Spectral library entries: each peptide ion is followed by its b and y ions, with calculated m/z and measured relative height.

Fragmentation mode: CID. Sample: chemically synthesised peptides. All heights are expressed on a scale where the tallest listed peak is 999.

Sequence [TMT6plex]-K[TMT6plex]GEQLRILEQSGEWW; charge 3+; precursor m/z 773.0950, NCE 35
387.2497	10	b3++
391.1765	30	y2
585.8716	20	b6++
644.4496	10	b2
698.9557	60	b8++
763.4769	40	b9++
827.5062	80	b10++
871.0223	60	b11++
899.5330	90	b12++
964.0543	999	b13++
1057.0940	350	b14++

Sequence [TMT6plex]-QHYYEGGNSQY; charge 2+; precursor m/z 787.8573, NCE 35
310.1397	67	y2
358.2288	100	b1
397.1718	50	y3
475.7321	117	b5++
495.2877	283	b2
504.2429	67	b6++
532.7536	150	b7++
568.2361	33	y5
589.7750	450	b8++
609.2465	17	y10++
625.2576	233	y6
633.2911	766	b9++
658.3510	466	b3
697.3203	999	b10++
754.3002	133	y7
821.4144	483	b4
917.3635	150	y8
950.4570	782	b5
1007.4784	166	b6
1064.4999	183	b7
1080.4269	83	y9
1178.5428	316	b8
1217.4858	50	y10
1265.5748	183	b9

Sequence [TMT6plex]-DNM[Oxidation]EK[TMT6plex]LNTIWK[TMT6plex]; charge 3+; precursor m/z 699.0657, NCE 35
562.3550	999	y2
660.3551	666	b7++
680.9395	666	y7++
710.8790	333	b8++
735.3181	666	b4
767.4210	666	b9++
875.9999	333	y10++